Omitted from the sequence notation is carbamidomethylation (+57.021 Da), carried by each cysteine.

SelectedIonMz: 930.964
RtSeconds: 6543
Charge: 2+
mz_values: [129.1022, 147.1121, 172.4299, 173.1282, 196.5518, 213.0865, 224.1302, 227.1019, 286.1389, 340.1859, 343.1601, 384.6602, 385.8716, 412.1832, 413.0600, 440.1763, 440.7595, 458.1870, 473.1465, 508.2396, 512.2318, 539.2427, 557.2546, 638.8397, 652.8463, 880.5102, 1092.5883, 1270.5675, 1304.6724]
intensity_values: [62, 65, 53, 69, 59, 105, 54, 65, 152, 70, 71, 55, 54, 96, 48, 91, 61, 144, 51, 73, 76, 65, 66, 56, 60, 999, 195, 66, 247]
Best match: DGLGDVPDPDPPSPELLK
Match confidence: 0.90
Calculated monoisotopic mass: 1859.9153 Da; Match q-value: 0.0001; Protein's organism: Sparus aurata; Observed mass: 1859.913 Da
What each peak is:
ion	m/z
y1-H2O	129.1022
y1	147.1121
int PD	213.0865
int PE	227.1019
b3	286.1389
int PEL	340.1859
b4	343.1601
b5-H2O	440.1763
b5	458.1870
int PPSPE	508.2396
b6-H2O	539.2427
b6	557.2546
y8	880.5102
y10	1092.5883
y12	1304.6724

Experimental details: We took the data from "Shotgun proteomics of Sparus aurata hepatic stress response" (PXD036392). Organism of origin: Sparus aurata. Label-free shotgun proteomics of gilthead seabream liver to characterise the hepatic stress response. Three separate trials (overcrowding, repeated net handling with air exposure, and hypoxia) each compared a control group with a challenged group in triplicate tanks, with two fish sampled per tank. Sample details: material: liver; trial: overcrowding; time: 54 days. The peptides result from digestion with trypsin. Instrument: Q Exactive.